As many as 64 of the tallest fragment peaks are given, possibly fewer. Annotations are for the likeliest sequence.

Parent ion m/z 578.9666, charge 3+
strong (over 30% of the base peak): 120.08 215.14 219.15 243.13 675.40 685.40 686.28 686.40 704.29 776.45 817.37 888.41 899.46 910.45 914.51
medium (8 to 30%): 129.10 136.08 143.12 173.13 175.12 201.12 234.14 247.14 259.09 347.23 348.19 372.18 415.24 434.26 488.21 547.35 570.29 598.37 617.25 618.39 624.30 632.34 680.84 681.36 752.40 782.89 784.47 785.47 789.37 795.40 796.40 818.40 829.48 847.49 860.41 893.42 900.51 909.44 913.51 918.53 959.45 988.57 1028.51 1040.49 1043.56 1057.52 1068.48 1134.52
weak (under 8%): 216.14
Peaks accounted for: 234.14 [y2]; 347.23 [y3]; 434.26 [y4]; 547.35 [y5]; 618.39 [y6]; 675.40 [y7]; 776.45 [y8]; 847.49 [y9]; 918.53 [y10]; 488.21 [b4]; 617.25 [b5]; 704.29 [b6]; 817.37 [b7]; 888.41 [b8]; 959.45 [b9]; 129.10 [y1-18]; 829.48 [y9-18]; 415.24 [y9-18(2+)]; 686.28 [b6-18]; 789.37 [a7]; 860.41 [a8]
Proposed sequence: SREDESIAATGAISLSK
ID confidence: near certain
Monoisotopic mass: 1733.8796 Da; Precursor mass error: -0.9 ppm; Matched intensity: 39%; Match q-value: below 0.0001; From protein: Uncharacterized protein (TGME49_313270, S8G2W7); Observed mass: 1733.878 Da; Residues whose order the peaks leave open: S1-D4, S16-K17

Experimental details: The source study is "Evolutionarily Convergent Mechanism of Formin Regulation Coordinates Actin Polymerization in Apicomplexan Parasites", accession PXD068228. The sample is from Toxoplasma gondii ME49. Conditions of this sample: strain: ME49; extract: in-gel tryptic digest. Protease for the digest: trypsin. MS/MS acquired on Orbitrap Eclipse.